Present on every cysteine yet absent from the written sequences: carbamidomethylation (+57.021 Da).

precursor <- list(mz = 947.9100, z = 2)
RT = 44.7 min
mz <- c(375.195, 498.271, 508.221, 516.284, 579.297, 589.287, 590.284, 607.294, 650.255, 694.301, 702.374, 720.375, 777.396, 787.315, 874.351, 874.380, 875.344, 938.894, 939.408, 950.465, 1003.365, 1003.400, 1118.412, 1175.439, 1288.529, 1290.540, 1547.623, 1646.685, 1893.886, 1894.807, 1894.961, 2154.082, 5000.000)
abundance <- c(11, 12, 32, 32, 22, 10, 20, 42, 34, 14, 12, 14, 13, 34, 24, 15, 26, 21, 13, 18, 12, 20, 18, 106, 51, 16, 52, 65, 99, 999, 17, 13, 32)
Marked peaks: y3 = 375.195 | y5 = 650.255 | y6 = 787.315 | y7 = 874.351 | y8 = 1003.400 | y9 = 1118.412 | y10 = 1175.439 | y11 = 1288.529 | y12++ = 694.301 | y13 = 1547.623 | y14 = 1646.685 | y15++ = 874.380 | b4 = 508.221 | b5 = 607.294 | b6 = 720.375 | b7 = 777.396 | b5-H2O = 589.287 | b6-H2O = 702.374 | a5 = 579.297 | precursor-H2O++ = 938.894 | precursor-NH3++ = 939.408 | precursor = 1894.807
Leading candidate: FTVCVLGDESHCDEAR
Confidence: 0.99
Monoisotopic mass: 1893.7985 Da | Mass error: +3.6 ppm | Intensity explained: 85% | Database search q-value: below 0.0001

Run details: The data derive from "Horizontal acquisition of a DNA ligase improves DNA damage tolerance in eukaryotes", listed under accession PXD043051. Sample: Adineta vaga. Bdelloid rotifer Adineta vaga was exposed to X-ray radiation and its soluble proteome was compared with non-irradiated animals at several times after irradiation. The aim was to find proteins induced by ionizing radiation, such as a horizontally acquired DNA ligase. Sample conditions: material: whole animal soluble protein extract. Protein digestion was performed with trypsin. Spectrometer: timsTOF Pro.